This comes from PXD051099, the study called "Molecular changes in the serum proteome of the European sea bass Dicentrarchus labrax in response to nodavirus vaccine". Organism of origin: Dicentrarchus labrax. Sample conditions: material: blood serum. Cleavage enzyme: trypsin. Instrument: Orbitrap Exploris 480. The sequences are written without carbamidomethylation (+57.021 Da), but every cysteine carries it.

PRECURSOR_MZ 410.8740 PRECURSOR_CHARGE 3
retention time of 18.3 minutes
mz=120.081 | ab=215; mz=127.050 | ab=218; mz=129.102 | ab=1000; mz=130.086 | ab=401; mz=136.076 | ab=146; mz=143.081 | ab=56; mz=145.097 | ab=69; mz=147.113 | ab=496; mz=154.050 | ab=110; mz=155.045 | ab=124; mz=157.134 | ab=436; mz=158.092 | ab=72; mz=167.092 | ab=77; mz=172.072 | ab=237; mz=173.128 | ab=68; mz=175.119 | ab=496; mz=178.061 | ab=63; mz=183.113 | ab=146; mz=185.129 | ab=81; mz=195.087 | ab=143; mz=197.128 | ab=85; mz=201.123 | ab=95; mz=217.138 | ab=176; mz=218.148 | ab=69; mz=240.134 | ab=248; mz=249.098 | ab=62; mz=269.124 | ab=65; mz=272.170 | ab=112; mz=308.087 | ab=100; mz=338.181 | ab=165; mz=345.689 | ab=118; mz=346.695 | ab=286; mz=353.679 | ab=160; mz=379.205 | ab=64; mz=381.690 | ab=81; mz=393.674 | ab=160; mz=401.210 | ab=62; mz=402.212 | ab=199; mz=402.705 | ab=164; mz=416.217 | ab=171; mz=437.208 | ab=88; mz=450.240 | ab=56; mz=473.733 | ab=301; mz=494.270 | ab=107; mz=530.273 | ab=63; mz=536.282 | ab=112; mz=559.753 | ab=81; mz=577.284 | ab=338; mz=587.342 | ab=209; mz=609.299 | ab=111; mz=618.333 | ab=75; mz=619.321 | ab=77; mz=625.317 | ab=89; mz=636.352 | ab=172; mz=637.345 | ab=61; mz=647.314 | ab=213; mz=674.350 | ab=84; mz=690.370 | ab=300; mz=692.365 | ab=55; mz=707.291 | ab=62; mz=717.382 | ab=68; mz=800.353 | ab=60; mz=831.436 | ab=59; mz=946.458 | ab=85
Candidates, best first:
  GNIDNDDRIAK (0.99)
Elemental formula: C49H83N17O20
Calculated monoisotopic mass: 1229.6000 Da
Explained intensity: 31%
Backbone bonds with an ion: 6 of 10
Source protein: NTR domain-containing protein (A0A8C4F0G1)
Order taken from the database: G1-N2, D6-I9
Peak assignments: y1-H2O+ at 129.102, y1+ at 147.113, y1-NH3+ at 130.086, y8++ at 473.733, b2+ at 172.072, y7++ at 416.217, b2-NH3+ at 155.045, y2-NH3+ at 201.123, y8+ at 946.458, y2+ at 218.148, y6+ at 717.382, y9++ at 530.273, y7+ at 831.436